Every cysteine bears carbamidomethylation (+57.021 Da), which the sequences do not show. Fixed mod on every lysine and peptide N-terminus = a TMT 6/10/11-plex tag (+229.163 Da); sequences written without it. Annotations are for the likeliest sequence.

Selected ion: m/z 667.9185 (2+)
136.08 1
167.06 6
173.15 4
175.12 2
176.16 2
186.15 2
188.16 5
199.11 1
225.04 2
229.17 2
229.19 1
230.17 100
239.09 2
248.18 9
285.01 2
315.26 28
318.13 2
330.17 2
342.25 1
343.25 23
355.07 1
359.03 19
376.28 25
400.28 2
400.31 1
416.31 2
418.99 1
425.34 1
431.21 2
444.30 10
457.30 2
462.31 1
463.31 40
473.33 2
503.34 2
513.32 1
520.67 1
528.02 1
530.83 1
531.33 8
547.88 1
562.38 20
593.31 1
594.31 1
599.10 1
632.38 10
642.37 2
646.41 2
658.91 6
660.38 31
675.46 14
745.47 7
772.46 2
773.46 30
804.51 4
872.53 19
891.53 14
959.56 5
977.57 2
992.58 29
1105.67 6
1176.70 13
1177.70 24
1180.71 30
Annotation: 230.17 [intact tag], 463.31 [y2], 660.38 [b4], 773.46 [b5], 992.58 [y7], 315.26 [a1], 376.28 [y1], 343.25 [b1], 562.38 [y3], 872.53 [b6], 675.46 [y4], 891.53 [y6], 632.38 [a4], 444.30 [b2], 531.33 [b3], 745.47 [a5], 658.91 [parent-H2O 2+], 959.56 [b7], 804.51 [y5], 503.34 [a3], 318.13 [TSE internal], 642.37 [b4-H2O], 416.31 [a2], 431.21 [TSEL internal], 330.17 [SEL internal], 513.32 [b3-H2O]
Proposed peptides:
1. ITSELVSK [99%]
Mods: only the fixed ones; Matched intensity: 73%; Protein's organism: Homo sapiens; Neutral mass: 1333.822 Da; Order taken from the database: none

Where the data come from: Source species: Homo sapiens. Cryo-pulverized tissue lysed in 8 M urea, reduced, alkylated, LysC/trypsin digested, TMT 10-plex labelled, high-pH reversed-phase fractionated (24 fractions), nanoLC C18 50 cm, 180 min gradient, Q Exactive DDA HCD. Recorded for this sample: material: lung tissue; clinical group: never-smoker lung adenocarcinoma without EGFR or ALK alteration; extract: tryptic peptides, high-pH reversed-phase fraction, global proteome; fraction: 9. Enzymatic digestion was performed using trypsin. MS/MS on Q Exactive, fragmentation by HCD.